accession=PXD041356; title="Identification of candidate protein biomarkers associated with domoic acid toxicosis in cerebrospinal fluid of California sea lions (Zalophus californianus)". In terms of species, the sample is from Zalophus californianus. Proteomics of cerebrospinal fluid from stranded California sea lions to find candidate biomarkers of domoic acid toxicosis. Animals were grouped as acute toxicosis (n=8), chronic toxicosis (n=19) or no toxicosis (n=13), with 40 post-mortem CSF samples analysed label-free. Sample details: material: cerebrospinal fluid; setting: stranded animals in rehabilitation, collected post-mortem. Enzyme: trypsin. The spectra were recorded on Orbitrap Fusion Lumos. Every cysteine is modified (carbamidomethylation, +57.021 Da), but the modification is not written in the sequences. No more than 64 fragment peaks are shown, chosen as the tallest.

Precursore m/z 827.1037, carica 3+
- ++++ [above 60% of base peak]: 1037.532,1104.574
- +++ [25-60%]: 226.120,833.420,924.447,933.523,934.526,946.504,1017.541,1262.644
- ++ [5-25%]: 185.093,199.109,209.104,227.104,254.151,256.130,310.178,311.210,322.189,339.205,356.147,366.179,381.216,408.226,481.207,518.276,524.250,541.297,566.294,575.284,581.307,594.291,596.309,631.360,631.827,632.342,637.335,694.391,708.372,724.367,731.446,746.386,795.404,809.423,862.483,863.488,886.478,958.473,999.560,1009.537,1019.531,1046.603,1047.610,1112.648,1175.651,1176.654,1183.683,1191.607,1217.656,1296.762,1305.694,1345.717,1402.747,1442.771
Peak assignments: y2 (310.178); y3 (381.216); y4 (518.276); y5 (631.360); y6 (746.386); y7 (833.420); y8 (946.504); y9 (1017.541); y10 (1104.574); y11 (1217.656); y13 (1345.717); y14 (1442.771); b6 (581.307); b7 (694.391); b8 (809.423); b9 (924.447); b10 (1037.532); b12 (1191.607); b12^2 (596.309); b13 (1262.644); b13^2 (631.827); b2-H2O (185.093); b3-H2O (256.130); a10 (1009.537); AH internal (209.104); PGA internal (226.120); AHI internal (322.189); LPGA internal (339.205); HID internal (366.179); HIDD internal (481.207)
Assignment: TTAVAHIDDLPGALSALSDLHAYK (0.99)
Mods: none
Elemental formula: C110H175N29O36
Theoretical neutral mass: 2478.2755 Da
Error: +5.6 ppm
Share of listed intensity explained: 60%
Cleavages seen: 17 of 23
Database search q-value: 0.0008
Termini: one end was not made by the enzyme
Residues whose order the peaks leave open: T1-H6, Y23-K24